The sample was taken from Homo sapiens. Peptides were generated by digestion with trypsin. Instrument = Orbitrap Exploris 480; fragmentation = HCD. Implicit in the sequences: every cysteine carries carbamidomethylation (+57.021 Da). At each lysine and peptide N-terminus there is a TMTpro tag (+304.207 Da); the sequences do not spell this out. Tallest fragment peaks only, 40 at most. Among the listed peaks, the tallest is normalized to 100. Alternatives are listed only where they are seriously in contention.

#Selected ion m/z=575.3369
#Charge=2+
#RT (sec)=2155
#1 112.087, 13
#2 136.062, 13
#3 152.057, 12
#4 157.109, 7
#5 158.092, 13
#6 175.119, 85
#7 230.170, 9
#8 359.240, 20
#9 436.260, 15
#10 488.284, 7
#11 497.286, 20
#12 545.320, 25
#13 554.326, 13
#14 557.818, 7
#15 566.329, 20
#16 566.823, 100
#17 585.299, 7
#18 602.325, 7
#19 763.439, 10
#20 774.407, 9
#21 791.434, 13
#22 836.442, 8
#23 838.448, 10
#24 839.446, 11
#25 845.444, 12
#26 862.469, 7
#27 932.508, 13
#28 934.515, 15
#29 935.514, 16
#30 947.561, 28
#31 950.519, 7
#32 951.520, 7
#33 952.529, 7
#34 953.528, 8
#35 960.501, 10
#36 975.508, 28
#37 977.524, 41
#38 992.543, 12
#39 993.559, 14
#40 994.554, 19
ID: SRNEAIR
Assignment confidence: 0.50
Other contenders: SRNEALR, probability 0.50
I/L variants: identical fragment masses.
Neutral mass: 1148.659 Da
Matched peaks (best match): 112.087 = Imm-R-NH3, 157.109 = y(1)-H2O+, 158.092 = y(1)-NH3+, 175.119 = y(1)+, 359.240 = y(3)+, 488.284 = y(4)+, 566.329 = p-H2O++, 566.823 = p-NH3++, 585.299 = y(5)-NH3+, 602.325 = y(5)+, 763.439 = a(4)+, 774.407 = b(4)-NH3+, 791.434 = b(4)+, 845.444 = b(5)-NH3+, 862.469 = b(5)+